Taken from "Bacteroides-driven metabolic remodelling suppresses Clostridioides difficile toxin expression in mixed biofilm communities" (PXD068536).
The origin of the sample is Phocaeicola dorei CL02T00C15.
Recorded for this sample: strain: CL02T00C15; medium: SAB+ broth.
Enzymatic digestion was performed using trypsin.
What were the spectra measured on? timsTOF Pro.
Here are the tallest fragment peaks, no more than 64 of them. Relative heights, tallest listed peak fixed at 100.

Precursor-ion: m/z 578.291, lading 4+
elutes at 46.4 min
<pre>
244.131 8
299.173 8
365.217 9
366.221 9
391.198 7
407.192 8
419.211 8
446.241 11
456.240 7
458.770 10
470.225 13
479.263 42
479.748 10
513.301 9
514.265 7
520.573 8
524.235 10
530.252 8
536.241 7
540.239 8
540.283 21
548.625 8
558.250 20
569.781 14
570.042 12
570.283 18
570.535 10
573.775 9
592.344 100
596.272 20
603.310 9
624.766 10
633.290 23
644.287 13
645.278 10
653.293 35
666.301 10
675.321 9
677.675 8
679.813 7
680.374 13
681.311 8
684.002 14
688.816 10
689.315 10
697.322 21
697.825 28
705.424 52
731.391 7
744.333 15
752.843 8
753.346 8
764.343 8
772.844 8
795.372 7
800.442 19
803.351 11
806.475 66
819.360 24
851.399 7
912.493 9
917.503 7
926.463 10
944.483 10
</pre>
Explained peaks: 365.22 -> y3; 479.26 -> y4; 592.34 -> y5; 705.42 -> y6; 806.48 -> y7; 244.13 -> b2; 470.23 -> b4; 633.29 -> b5; 819.36 -> b6; 596.27 -> b9^2; 653.29 -> b10^2; 688.82 -> b11^2; 752.84 -> b12^2; 803.35 -> b13^2; 917.50 -> y8-17; 458.77 -> y8-18^2; 644.29 -> b10-18^2; 679.81 -> b11-18^2; 744.33 -> b12-17^2; 851.40 -> b14-17^2; 299.17 -> int INA; 446.24 -> int INAF; 689.32 -> b11^2 isotope; 753.35 -> b12^2 isotope
Peptide: KDPEYWKDENAQTIINAFK
Match probability: 99%
Formula: C105H156N26O33
Monoisotopic mass: 2309.1328 Da
Matched intensity: 54%
Cleavages seen: 12 of 18
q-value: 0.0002
Residues whose order the peaks leave open: K1-D2, P3-E4, K7-E9, A17-K19